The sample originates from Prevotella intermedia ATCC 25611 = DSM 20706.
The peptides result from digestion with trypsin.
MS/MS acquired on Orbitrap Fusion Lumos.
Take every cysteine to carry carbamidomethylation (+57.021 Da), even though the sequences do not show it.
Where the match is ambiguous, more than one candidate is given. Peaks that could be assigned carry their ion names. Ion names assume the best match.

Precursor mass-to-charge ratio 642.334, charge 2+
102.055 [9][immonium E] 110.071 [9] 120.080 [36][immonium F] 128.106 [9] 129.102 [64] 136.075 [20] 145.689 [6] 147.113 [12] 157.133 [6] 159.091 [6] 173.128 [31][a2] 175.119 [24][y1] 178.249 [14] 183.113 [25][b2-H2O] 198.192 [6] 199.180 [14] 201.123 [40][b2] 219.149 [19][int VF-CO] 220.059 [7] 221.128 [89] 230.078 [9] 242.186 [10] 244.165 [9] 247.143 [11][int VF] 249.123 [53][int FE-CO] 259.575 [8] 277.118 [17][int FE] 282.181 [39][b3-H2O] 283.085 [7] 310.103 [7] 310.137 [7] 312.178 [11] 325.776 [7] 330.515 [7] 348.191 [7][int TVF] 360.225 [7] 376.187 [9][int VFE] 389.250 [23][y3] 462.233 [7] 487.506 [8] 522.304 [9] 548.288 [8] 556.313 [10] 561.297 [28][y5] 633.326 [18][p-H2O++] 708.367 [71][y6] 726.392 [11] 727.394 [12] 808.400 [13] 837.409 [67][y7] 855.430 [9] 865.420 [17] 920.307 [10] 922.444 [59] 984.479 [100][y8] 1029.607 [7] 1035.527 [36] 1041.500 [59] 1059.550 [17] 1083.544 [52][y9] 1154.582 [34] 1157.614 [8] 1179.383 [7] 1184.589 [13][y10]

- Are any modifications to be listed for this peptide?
  No, none.

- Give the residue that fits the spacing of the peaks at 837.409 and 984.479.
  The separation is 147.070, consistent with phenylalanine (F) at residue mass 147.068.

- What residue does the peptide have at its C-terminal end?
  That is arginine (R).

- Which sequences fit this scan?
  VTVFEFGDTLR (confidence 0.99)

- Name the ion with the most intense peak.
  m/z 984.479 corresponds to y8, i.e. the last 8 residues (FEFGDTLR), charge 1+.